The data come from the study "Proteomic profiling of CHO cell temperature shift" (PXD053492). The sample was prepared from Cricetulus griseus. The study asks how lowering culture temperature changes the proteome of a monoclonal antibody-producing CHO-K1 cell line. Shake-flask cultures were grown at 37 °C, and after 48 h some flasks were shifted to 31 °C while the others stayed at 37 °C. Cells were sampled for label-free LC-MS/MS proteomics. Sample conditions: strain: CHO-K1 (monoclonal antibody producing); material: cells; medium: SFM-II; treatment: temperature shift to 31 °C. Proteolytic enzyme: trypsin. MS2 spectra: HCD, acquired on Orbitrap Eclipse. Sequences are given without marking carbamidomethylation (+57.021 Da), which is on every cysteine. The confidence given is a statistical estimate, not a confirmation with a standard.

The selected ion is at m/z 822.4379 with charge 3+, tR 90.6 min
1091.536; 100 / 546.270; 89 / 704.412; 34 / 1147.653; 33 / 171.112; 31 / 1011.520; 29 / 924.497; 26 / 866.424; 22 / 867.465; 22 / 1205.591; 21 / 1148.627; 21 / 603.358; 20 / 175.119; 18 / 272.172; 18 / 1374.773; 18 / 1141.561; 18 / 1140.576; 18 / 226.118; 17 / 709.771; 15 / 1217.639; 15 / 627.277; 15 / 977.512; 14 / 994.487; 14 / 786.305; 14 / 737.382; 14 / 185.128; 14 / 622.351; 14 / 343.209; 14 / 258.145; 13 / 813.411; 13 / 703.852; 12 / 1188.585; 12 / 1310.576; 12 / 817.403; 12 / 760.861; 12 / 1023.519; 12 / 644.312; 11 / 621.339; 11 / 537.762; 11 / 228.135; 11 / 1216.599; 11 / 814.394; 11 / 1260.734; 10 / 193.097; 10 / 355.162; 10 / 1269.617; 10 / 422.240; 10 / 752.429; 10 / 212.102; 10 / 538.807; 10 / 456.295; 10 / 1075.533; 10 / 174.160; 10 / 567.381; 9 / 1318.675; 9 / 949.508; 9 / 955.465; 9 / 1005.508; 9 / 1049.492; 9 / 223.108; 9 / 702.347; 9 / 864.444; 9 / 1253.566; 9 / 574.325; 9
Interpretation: AVLDGPAKPNLALNPQEDSLFQK
P(correct): 99%
Also possible: n/a
PTMs: none; Elemental formula: C110H177N29O35; Calculated mass: 2464.2962 Da; Matched intensity: 47%; Bond coverage: 11 of 22; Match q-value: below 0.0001; Protein's organism: Cricetulus griseus
Ions assigned: y3 = 422.240 | y5 = 622.351 | y6 = 737.382 | y7 = 866.424 | y8 = 994.487 | y9 = 1091.536 | y9++ = 546.270 | y10 = 1205.591 | y11 = 1318.675 | b2 = 171.112 | b8 = 752.429 | b11++ = 538.807 | b12 = 1147.653 | b12++ = 574.325 | b13 = 1260.734 | b14 = 1374.773 | y2-NH3 = 258.145 | y9-NH3++ = 537.762 | LA internal = 185.128 | PN internal = 212.102 | PQ internal = 226.118 | NL internal = 228.135 | PQE internal = 355.162